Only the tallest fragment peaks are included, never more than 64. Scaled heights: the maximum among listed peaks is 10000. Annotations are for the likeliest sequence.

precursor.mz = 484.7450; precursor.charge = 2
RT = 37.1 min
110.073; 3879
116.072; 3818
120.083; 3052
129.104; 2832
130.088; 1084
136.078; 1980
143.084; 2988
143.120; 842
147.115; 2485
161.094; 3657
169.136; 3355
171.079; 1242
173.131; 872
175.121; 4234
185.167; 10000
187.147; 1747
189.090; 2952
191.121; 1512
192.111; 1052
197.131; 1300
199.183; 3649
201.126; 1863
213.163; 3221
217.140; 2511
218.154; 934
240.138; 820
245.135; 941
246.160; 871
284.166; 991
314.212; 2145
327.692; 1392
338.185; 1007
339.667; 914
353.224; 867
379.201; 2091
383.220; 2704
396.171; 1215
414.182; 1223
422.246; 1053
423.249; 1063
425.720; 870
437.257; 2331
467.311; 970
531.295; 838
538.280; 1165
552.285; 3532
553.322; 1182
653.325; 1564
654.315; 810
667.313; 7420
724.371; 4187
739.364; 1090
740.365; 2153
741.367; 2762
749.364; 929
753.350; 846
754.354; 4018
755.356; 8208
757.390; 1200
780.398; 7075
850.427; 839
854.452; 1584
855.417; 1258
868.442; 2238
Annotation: 136.078 [Imm-Y]; 161.094 [a2]; 171.079 [b2-H2O]; 175.121 [y1]; 189.090 [b2]; 284.166 [b3-H2O]; 338.185 [y2]; 437.257 [y3]; 552.285 [y4]; 667.313 [y5]; 780.398 [y6]
Plausible peptides:
* STLDDVYR - 99%
Modifications: none | Chemical formula: C41H65N11O16 | Precursor error: +14.8 ppm | Precursor neutral mass: 967.475 Da

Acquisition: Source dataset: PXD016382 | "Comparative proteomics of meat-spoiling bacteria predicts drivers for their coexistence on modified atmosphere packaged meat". Experimental condition: material: bacterial cells; medium: meat simulation medium; time: exponential growth phase. The sample was digested using trypsin. Mass spectrometer: Q Exactive HF-X. Fragmentation method: HCD.